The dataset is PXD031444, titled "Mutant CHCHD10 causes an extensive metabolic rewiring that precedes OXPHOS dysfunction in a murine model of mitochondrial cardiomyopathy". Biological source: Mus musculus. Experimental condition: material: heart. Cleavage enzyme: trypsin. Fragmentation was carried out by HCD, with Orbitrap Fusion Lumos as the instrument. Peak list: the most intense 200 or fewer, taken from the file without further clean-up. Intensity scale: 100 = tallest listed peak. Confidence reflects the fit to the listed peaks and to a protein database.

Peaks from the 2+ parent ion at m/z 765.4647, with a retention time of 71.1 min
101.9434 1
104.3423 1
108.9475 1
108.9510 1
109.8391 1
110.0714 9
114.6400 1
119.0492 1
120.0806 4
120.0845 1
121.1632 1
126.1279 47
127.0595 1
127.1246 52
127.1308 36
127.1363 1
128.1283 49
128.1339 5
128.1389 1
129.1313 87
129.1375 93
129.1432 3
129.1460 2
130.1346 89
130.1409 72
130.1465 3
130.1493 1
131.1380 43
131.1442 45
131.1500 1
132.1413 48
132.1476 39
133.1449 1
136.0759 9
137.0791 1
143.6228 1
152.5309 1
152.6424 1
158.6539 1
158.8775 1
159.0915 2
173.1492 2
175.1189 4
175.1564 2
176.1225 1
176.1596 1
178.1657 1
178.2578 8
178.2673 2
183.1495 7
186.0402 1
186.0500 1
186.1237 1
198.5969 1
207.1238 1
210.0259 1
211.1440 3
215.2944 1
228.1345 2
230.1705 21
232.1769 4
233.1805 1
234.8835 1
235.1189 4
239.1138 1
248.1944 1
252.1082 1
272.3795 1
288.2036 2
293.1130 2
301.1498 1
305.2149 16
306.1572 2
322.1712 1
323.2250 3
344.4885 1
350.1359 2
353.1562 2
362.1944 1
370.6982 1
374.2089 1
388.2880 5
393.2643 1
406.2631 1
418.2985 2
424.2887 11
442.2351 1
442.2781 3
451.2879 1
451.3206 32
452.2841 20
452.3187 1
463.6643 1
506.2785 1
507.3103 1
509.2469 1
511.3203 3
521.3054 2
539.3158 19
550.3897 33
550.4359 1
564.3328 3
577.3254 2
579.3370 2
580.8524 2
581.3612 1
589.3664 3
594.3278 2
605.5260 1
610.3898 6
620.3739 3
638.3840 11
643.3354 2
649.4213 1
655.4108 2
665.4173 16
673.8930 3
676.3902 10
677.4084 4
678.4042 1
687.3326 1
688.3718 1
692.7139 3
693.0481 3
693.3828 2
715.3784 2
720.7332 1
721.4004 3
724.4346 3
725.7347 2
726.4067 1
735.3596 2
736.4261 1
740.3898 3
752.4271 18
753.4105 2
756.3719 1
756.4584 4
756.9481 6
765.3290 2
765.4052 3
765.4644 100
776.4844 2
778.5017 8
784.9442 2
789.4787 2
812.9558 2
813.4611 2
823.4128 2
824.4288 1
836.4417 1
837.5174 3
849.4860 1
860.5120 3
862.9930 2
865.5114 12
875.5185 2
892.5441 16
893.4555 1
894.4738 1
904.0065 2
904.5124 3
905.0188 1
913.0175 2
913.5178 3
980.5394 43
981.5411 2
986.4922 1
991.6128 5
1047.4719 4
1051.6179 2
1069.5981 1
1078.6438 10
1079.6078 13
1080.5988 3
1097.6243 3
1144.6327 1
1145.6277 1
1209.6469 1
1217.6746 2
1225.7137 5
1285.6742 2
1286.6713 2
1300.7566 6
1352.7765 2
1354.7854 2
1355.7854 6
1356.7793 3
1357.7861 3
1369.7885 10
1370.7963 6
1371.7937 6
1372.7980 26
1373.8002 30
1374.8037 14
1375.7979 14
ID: (+304.21)-FSVNLDVK(+304.21)
Assignment confidence: secure, 99%
Alternative assignments: -
Elemental formula: C58[13C]14H118N12[15N]4O19; Precursor error: +2.5 ppm; Matched intensity: 74%; Backbone bonds with an ion: 7 of 7; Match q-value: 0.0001; Source protein: Alpha-crystallin B chain (Cryab, P23927); Residues: 75-82; Protein's organism: Mus musculus; Measured neutral mass: 1528.915 Da
Peak identities: 451.3206 = y(1), 550.3897 = y(2), 665.4173 = y(3), 778.5017 = y(4), 892.5441 = y(5), 991.6128 = y(6), 1078.6438 = y(7), 452.2841 = b(1), 539.3158 = b(2), 638.3840 = b(3), 752.4271 = b(4), 865.5114 = b(5), 980.5394 = b(6), 1079.6078 = b(7), 875.5185 = y(5)-NH3, 521.3054 = b(2)-H2O, 620.3739 = b(3)-H2O, 424.2887 = a(1), 511.3203 = a(2), 610.3898 = a(3), 724.4346 = a(4), 837.5174 = a(5), 1051.6179 = a(7), 756.4584 = p-H2O(2+), 756.9481 = p-NH3(2+), 765.4644 = p(2+), 228.1345 = internal NL, 301.1498 = internal SVN, 120.0806 = immonium F, 305.2149 = tag ion, 126.1279 = tag reporter, 127.1246 = tag reporter, 127.1308 = tag reporter, 127.1363 = tag reporter, 128.1283 = tag reporter, 128.1339 = tag reporter, 128.1389 = tag reporter, 129.1313 = tag reporter, 129.1375 = tag reporter, 129.1432 = tag reporter, 129.1460 = tag reporter, 130.1346 = tag reporter, 130.1409 = tag reporter, 130.1465 = tag reporter, 131.1380 = tag reporter, 131.1442 = tag reporter, 131.1500 = tag reporter, 132.1413 = tag reporter, 132.1476 = tag reporter, 133.1449 = tag reporter, 981.5411 = b(6) M+1